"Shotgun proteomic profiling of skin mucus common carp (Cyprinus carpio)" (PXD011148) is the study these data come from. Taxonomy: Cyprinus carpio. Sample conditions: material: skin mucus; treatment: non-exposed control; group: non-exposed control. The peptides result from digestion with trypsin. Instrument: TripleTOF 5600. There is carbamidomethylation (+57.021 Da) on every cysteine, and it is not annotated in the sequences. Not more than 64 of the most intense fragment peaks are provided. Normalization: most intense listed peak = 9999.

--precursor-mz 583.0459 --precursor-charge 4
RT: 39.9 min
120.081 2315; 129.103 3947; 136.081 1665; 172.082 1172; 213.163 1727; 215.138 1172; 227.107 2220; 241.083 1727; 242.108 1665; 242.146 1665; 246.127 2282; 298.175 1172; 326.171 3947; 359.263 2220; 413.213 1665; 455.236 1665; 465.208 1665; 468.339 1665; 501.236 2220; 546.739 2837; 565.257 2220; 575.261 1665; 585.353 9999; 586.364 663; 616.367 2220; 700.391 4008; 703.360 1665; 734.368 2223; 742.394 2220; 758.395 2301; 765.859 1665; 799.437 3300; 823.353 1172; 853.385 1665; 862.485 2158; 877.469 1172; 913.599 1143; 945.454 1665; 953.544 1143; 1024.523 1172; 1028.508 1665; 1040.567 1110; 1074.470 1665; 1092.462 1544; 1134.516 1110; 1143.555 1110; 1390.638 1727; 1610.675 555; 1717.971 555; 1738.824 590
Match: KSDRTDQNM(+15.99)PEVIVDPEVLK, 90%
Modifications: oxidation on M9 | Elemental formula: C98H165N27O36S | Share of listed intensity explained: 39% | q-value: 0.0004 | Order taken from the database: S2-N8, P10-I13, P16-E17, V18-K20
Ions assigned:
120.081 2315 <unknown>; 129.103 3947 <y1-H2O>; 136.081 1665 <unknown>; 172.082 1172 <unknown>; 213.163 1727 <unknown>; 215.138 1172 <unknown>; 227.107 2220 <unknown>; 241.083 1727 <unknown>; 242.108 1665 <unknown>; 242.146 1665 <unknown>; 246.127 2282 <unknown>; 298.175 1172 <unknown>; 326.171 3947 <internal-PEV>; 359.263 2220 <y3>; 413.213 1665 <unknown>; 455.236 1665 <unknown>; 465.208 1665 <unknown>; 468.339 1665 <unknown>; 501.236 2220 <internal-RTDQ>; 546.739 2837 <b9++>; 565.257 2220 <unknown>; 575.261 1665 <unknown>; 585.353 9999 <y5>; 586.364 663 <unknown>; 616.367 2220 <unknown>; 700.391 4008 <y6>; 703.360 1665 <unknown>; 734.368 2223 <y19+++>; 742.394 2220 <unknown>; 758.395 2301 <unknown>; 765.859 1665 <b13++>; 799.437 3300 <unknown>; 823.353 1172 <unknown>; 853.385 1665 <unknown>; 862.485 2158 <unknown>; 877.469 1172 <unknown>; 913.599 1143 <unknown>; 945.454 1665 <b8>; 953.544 1143 <unknown>; 1024.523 1172 <unknown>; 1028.508 1665 <unknown>; 1040.567 1110 <unknown>; 1074.470 1665 <b9-H2O>; 1092.462 1544 <b9>; 1134.516 1110 <unknown>; 1143.555 1110 <unknown>; 1390.638 1727 <unknown>; 1610.675 555 <unknown>; 1717.971 555 <unknown>; 1738.824 590 <unknown>